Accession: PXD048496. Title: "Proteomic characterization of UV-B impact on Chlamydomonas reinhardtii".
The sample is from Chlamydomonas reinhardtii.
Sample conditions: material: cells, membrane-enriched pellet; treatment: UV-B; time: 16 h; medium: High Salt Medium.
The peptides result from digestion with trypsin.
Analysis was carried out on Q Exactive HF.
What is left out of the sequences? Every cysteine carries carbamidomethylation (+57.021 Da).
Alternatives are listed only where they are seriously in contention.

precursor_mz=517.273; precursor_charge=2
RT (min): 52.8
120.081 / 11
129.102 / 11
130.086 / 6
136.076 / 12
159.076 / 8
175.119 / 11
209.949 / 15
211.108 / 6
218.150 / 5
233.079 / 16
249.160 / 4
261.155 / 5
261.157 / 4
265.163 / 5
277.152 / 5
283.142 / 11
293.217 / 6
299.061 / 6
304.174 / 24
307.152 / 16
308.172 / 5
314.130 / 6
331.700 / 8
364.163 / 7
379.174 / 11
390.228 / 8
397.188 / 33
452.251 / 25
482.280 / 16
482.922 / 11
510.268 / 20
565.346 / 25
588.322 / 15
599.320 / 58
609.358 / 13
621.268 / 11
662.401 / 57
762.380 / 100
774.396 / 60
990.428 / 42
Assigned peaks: 218.150 is y2 +AK; 452.251 is y4 +FS; 599.320 is y5 +F; 762.380 is y6 +Y; 159.076 is b2 +TG; 129.102 is y1-H2O; 130.086 is y1-NH3; 120.081 is immonium F; 136.076 is immonium Y
Best hit: TGLYFFSAK
Posterior probability: 99%
Elemental formula: C51H72N10O13
Theoretical neutral mass: 1032.5280 Da
Matched intensity: 33%
Backbone bonds with an ion: 5 of 8
Source protein: DNA-directed RNA polymerase subunit beta N-terminal section (rpoB1, Q8HTL6)
Observed mass: 1032.531 Da